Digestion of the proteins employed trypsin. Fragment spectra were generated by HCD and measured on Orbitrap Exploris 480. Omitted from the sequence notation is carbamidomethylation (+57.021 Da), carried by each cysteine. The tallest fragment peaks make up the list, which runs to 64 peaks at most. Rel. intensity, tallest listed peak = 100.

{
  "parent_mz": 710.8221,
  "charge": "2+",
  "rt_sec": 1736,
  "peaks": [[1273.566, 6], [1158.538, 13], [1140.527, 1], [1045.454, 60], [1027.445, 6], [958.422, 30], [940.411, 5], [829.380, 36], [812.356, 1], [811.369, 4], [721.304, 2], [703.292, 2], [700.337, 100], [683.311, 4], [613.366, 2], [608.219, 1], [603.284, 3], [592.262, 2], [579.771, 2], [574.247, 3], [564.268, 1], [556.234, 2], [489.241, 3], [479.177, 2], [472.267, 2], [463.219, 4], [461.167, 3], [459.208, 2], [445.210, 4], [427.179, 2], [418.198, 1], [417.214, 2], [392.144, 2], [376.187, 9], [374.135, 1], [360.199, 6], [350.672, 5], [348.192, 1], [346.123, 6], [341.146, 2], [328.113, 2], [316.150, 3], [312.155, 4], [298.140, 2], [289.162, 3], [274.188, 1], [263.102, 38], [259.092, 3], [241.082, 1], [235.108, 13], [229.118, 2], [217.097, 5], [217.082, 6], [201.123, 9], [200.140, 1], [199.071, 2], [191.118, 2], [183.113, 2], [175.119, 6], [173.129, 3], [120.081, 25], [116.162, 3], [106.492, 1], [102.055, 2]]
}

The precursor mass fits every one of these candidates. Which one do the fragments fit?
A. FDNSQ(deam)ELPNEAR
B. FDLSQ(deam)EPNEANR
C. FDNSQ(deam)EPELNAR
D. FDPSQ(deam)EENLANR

B; FDLSQ(deam)EPNEANR. Compare the matched b and y ions: 6 for A, 18 for B, 6 for C and 7 for D.

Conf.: secure
Matched peaks: 175.119 (y1 +R); 289.162 (y2 +N); 360.199 (y3 +A); 489.241 (y4 +E); 603.284 (y5 +N); 700.337 (y6 +P); 350.672 (y6 2+); 829.380 (y7 +E); 958.422 (y8 +Q(deam)); 1045.454 (y9 +S); 1158.538 (y10 +L); 579.771 (y10 2+); 1273.566 (y11 +D); 263.102 (b2 +FD); 376.187 (b3 +L); 463.219 (b4 +S); 592.262 (b5 +Q(deam)); 721.304 (b6 +E); 683.311 (y6-NH3); 811.369 (y7-H2O); 812.356 (y7-NH3); 940.411 (y8-H2O); 1027.445 (y9-H2O); 1140.527 (y10-H2O); 445.210 (b4-H2O); 574.247 (b5-H2O); 703.292 (b6-H2O); 235.108 (a2); 348.192 (a3); 564.268 (a5); 173.129 (internal LS-CO); 183.113 (internal LS-H2O); 199.071 (internal SQ(deam)-H2O); 201.123 (internal LS); 217.082 (internal SQ(deam)); 229.118 (internal DL); 241.082 (internal Q(deam)E-H2O); 259.092 (internal Q(deam)E); 298.140 (internal DLS-H2O); 316.150 (internal DLS); 328.113 (internal SQ(deam)E-H2O); 341.146 (internal EPN); 346.123 (internal SQ(deam)E); 459.208 (internal LSQ(deam)E); 102.055 (imm(E)); 120.081 (imm(F))